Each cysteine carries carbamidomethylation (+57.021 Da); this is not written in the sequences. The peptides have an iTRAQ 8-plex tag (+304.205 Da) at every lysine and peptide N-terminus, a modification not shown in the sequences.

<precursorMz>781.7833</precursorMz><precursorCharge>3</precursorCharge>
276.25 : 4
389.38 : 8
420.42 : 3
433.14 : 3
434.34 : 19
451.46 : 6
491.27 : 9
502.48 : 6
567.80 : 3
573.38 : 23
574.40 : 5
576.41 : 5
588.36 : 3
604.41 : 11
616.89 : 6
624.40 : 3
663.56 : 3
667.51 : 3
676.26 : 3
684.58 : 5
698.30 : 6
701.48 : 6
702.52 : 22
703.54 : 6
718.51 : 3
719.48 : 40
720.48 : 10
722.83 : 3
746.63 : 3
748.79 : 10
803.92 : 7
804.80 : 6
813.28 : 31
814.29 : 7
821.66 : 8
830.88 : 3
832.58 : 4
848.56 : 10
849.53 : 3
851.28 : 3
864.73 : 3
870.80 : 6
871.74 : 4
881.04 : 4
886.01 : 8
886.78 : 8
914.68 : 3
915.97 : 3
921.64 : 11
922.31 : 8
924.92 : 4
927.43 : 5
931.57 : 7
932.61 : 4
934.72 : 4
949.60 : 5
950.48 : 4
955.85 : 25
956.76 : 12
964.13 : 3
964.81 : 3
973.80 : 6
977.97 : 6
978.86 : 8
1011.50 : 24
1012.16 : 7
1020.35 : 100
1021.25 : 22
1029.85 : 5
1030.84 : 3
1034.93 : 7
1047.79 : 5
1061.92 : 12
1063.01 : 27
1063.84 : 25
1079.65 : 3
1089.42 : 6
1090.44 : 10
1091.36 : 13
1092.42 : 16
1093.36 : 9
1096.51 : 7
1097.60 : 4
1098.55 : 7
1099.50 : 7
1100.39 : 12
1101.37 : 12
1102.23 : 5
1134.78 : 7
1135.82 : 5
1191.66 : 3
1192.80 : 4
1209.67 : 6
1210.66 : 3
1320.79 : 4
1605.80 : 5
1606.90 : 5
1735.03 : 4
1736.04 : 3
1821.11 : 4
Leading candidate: EGIDETFIKEAILTR
Match probability: 0.99
Also possible: none
Modified residues: only the fixed ones
Chemical formula: C91[13C]14H175N25[15N]2O32
Error: -1.1 ppm
Explained intensity: 38%
Backbone bonds with an ion: 13 of 14
Source protein: HEAT repeat-containing protein 1 (Heatr1, M0R3U0)
Residues: 511-525
Fragment annotation:
276.25	y2
389.38	y3
434.34	b1
491.27	b2
502.48	y4
573.38	y5
574.40	y5 M+1
576.41	a3
604.41	b3
624.40	y8^2
684.58	y6-H2O
701.48	b4-H2O
702.52	y6
703.54	y6 M+1
719.48	b4
720.48	b4 M+1
748.79	y10^2
813.28	y11^2
821.66	b9^2
848.56	b5
849.53	b5 M+1
870.80	y12^2
886.01	b10^2
921.64	b11^2
931.57	b6-H2O
932.61	b6-H2O M+1
949.60	b6
955.85	y14^2
1134.78	y7
1135.82	y7 M+1
1191.66	b8-H2O
1209.67	b8
1210.66	b8 M+1

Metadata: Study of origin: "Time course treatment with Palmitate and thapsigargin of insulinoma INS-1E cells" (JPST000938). The sample comes from Rattus rattus. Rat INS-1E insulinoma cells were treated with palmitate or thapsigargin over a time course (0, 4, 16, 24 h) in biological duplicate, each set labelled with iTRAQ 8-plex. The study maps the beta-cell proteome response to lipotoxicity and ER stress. Sample details: material: INS-1E insulinoma cells; strain: INS-1E. Peptides were produced with trypsin as the protease. Acquisition: CID on LTQ Orbitrap Velos. Expect fragment mass errors of up to 0.5 m/z.